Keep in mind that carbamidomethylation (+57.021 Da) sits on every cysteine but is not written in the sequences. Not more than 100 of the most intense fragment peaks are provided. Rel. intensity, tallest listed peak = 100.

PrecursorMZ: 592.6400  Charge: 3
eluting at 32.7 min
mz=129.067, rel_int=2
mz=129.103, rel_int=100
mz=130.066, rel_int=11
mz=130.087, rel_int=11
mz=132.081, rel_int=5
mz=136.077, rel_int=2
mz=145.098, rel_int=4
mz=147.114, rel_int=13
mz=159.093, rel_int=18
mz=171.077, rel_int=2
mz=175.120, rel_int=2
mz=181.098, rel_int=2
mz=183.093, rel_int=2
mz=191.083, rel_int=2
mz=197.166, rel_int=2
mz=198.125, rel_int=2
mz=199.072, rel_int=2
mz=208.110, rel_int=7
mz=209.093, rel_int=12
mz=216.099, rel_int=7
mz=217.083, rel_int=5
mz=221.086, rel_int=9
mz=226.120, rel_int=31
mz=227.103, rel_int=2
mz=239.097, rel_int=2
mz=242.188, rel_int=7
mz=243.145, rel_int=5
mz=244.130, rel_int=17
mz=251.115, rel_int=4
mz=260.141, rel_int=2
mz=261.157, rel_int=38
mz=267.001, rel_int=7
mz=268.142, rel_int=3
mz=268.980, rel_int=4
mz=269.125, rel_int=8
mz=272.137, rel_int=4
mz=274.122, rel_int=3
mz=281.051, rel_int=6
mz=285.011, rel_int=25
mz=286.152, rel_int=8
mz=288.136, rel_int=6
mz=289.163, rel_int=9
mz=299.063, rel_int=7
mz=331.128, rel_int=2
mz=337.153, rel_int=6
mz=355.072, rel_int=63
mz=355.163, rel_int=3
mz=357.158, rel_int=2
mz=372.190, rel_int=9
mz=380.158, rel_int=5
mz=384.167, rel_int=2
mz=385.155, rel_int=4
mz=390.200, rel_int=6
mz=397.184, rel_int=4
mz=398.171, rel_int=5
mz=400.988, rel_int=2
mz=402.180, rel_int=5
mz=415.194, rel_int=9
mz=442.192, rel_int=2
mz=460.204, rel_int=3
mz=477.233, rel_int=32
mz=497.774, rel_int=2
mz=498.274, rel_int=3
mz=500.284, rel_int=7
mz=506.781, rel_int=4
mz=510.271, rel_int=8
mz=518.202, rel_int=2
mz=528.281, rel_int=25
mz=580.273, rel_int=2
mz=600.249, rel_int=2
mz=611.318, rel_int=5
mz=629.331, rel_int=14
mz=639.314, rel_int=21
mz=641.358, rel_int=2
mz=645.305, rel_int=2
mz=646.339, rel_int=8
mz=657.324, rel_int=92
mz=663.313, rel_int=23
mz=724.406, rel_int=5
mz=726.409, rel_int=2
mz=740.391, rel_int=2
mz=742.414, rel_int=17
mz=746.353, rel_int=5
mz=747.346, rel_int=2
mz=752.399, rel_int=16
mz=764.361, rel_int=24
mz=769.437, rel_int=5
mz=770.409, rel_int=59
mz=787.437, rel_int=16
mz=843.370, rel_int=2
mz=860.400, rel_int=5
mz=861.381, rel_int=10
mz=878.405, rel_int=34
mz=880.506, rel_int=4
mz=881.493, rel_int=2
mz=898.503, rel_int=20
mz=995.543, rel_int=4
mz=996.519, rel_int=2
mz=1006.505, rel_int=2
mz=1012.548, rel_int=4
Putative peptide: ERELELKNTWSENK
Estimated probability: 0.99
Mods: none; Bonds covered: 12 of 13; Protein: Proline-rich protein PRCC (PRCC, Q92733); Taxon: Homo sapiens; Observed mass: 1774.898 Da
Peaks accounted for: y1 (147.114) | y2 (261.157) | y3 (390.200) | y4 (477.233) | y5 (663.313) | y6 (764.361) | y7 (878.405) | y8 (1006.505) | b2 (286.152) | b3 (415.194) | b4 (528.281) | b5 (657.324) | b6 (770.409) | b7 (898.503) | b8 (1012.548) | b8^2+ (506.781) | y1-H2O (129.103) | y1-NH3 (130.087) | y2-H2O (243.145) | y2-NH3 (244.130) | y3-H2O (372.190) | y4-NH3 (460.204) | y5-H2O (645.305) | y6-H2O (746.353) | y7-H2O (860.400) | y7-NH3 (861.381) | b2-H2O (268.142) | b2-NH3 (269.125) | b3-H2O (397.184) | b3-NH3 (398.171) | b4-H2O (510.271) | b5-H2O (639.314) | b6-H2O (752.399) | b8-H2O^2+ (497.774) | a4 (500.284) | a5 (629.331) | a6 (742.414) | int SE-H2O (199.072) | int NT (216.099) | int SE (217.083) | int LK (242.188) | int TW-CO (260.141) | int WS (274.122) | int TW (288.136) | int SEN (331.128) | int NTW-H2O (384.167) | int NTW (402.180) | immonium W (159.093)

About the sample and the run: The specimen is from Homo sapiens. Digestion protease: trypsin. Peptides were fragmented with HCD.